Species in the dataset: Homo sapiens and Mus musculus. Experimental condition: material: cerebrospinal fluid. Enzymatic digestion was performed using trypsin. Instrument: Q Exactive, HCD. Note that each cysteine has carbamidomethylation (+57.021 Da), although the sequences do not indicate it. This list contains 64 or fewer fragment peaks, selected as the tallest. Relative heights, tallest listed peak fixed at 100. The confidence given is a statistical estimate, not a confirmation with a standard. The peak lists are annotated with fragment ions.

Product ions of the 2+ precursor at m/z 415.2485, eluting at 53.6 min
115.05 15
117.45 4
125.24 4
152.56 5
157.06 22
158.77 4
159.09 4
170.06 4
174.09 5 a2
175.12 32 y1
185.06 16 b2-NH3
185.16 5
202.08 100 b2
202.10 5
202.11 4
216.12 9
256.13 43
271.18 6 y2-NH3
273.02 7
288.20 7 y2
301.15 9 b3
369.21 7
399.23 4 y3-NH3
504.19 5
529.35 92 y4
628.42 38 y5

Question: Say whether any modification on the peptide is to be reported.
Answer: Nope.

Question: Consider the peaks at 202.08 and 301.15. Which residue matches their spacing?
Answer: The distance between the peaks is 99.07, which fits the residue mass of valine (V), 99.07.

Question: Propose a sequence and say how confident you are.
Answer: SNVLQLR - probable, 95%

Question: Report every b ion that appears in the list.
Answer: b2 and b3.